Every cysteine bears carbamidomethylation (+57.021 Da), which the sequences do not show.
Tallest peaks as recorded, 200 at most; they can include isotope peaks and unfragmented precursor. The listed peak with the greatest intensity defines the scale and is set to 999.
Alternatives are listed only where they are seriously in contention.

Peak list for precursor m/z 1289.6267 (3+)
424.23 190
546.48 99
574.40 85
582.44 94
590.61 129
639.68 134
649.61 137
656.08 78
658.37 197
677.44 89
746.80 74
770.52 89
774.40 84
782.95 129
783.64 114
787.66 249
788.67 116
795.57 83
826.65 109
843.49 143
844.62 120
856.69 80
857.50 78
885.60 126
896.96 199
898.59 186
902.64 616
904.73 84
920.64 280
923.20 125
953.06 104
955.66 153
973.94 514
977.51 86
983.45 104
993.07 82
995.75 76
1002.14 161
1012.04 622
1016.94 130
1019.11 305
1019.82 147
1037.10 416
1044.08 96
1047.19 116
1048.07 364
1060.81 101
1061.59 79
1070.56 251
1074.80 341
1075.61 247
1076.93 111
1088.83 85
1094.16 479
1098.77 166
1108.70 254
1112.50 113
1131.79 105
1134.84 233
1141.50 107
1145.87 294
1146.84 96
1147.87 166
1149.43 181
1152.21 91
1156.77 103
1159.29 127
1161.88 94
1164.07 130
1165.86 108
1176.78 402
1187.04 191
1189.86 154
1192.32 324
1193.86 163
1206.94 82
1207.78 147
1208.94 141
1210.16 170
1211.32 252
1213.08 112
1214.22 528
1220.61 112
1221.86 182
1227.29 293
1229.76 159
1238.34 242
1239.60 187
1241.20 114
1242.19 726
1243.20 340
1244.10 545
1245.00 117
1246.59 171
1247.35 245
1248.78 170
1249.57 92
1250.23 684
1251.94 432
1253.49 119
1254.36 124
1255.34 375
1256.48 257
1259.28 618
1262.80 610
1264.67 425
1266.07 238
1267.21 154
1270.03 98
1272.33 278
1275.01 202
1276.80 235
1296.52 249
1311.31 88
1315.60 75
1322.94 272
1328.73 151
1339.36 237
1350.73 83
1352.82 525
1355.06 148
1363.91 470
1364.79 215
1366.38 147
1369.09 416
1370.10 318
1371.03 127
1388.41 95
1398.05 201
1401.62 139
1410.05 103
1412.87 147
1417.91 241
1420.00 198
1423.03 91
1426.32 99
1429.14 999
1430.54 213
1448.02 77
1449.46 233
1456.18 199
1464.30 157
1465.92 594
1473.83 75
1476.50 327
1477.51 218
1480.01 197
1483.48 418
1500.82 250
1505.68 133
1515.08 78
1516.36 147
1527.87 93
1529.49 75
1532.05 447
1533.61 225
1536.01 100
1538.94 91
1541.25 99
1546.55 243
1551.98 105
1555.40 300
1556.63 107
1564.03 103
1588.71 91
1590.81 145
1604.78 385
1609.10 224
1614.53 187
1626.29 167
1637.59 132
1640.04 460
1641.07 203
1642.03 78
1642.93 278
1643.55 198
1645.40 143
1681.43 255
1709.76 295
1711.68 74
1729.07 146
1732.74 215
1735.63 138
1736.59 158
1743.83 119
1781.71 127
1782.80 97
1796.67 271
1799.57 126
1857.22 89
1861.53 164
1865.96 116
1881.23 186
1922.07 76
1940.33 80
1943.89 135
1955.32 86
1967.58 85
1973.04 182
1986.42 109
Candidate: IGQVALGGSGGNPFLGQQLSQQ[Deamidated]SDYSMATADVVDAEVR
Confidence in the match: speculative, 35%
Alternatives: IGQVALGGSGGNPFLGQQLSQ[Deamidated]QSDYSMATADVVDAEVR [speculative, 30%]; IGQVALGGSGGNPFLGQQ[Deamidated]LSQQSDYSMATADVVDAEVR [speculative, 5%]; IGQVALGGSGGNPFLGQ[Deamidated]QLSQQSDYSMATADVVDAEVR [speculative, 5%]; none of these [speculative, 25%]
The site of the modification is ambiguous.
Neutral mass: 3865.858 Da
Identified fragments (top candidate): 1429.14 y26++, 1250.23 y23++, 902.64 y8, 1244.10 b25-H2O++, 1352.82 b27-H2O++, 973.94 y9, 1363.91 y13, 1640.04 b33++, 1532.05 b31-H2O++, 1483.48 b30++, 1037.10 y19++, 1369.09 b15, 1074.80 y10, 1370.10 b15 iso1, 1145.87 y11, 1108.70 b13, 787.66 y7, 1296.52 b26++, 1075.61 y10 iso1, 1276.80 y12, 1364.79 y13 iso1, 1643.55 y32++, 1221.86 y22++, 1729.07 y16, 1735.63 y34++, 639.68 b7, 788.67 y7 iso1, 783.64 b9, 1536.01 b17-H2O, 1146.84 y11 iso1, 582.44 b6, 1448.02 b29++

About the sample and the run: The sample was obtained from Selaginella moellendorffii. Experimental condition: run type: fraction series; material: green tissue; extract: native protein extract, size exclusion chromatography; fraction: SEC fraction 33. The peptides result from digestion with trypsin. Analysis was carried out on Orbitrap Fusion Lumos. Fragments were measured at unit resolution, so match them within 0.5 m/z.